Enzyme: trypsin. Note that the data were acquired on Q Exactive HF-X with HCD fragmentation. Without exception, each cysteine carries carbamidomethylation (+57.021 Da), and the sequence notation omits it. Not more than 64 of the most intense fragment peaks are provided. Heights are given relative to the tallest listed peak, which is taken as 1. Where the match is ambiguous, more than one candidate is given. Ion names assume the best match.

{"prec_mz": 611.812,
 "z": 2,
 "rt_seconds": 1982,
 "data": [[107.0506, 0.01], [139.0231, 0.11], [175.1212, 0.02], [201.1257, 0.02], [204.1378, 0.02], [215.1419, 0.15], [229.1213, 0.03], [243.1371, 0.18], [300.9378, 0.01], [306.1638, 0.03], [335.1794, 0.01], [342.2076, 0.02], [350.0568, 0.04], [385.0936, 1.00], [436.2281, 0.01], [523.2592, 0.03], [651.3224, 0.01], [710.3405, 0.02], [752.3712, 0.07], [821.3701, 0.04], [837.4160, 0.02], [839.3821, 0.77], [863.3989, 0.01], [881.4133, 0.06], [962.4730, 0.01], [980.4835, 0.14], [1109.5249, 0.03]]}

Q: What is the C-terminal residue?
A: K, lysine.

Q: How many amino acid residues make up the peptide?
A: The peptide has 11 residues.

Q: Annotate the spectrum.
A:
204.1378 y2
215.1419 a2
243.1371 b2
335.1794 y3
342.2076 b3
436.2281 y4
523.2592 y5
651.3224 y6
752.3712 y7
863.3989 y8-H2O
881.4133 y8
962.4730 y9-H2O
980.4835 y9
1109.5249 y10

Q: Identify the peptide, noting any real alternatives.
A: IEVETQSTMGK, firm

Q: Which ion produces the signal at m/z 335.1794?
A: Peak at m/z 335.1794, assigned y3: the last 3 residues (MGK), charge 1+.

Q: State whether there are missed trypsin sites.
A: Missed sites: 0.